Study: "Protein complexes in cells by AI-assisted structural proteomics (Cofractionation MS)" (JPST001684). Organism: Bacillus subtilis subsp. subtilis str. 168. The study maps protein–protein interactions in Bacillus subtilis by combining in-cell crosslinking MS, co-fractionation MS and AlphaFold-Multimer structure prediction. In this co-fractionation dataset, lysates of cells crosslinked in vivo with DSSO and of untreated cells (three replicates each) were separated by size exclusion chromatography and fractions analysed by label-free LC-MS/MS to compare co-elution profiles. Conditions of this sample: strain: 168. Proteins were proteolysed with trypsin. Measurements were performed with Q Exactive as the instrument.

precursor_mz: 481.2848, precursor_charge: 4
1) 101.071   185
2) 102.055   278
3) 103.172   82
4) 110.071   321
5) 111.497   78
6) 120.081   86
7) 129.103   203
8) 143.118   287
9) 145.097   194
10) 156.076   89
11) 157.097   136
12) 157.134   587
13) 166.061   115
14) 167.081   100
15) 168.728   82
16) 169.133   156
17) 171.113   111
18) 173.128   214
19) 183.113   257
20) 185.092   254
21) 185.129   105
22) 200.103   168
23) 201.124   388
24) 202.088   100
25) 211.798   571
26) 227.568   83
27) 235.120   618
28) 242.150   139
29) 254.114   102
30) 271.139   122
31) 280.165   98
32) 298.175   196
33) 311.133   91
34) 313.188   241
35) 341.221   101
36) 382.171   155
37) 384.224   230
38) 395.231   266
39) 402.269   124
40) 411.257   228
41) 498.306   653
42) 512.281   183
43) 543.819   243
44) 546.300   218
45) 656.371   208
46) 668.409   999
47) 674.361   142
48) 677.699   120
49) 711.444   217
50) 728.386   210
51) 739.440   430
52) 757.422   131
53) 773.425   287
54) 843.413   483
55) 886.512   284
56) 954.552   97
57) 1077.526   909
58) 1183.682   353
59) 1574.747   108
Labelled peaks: 546.300 (y4) | 674.361 (y5 +Q) | 773.425 (y6 +V) | 886.512 (y7 +I) | 543.819 (y9++ +SI) | 1183.682 (y10 +P) | 395.231 (y10+++) | 656.371 (y12++ +GA) | 498.306 (b4) | 668.409 (b6 +LG) | 739.440 (b7 +A) | 242.150 (LGA internal) | 280.165 (PSI-H2O internal) | 298.175 (PSI internal) | 341.221 (IVQ internal) | 101.071 (imm(Q)) | 102.055 (imm(E))
Shortlist:
#1 RLLDLGAPSIIVQNEKR (confident)
Elemental formula: C84H148N26O25
Error: -0.4 ppm
Explained intensity: 36%
Species: Bacillus subtilis
Neutral mass: 1921.110 Da
Stretches of unproven order: R1-D4, S9-I10, N14-R17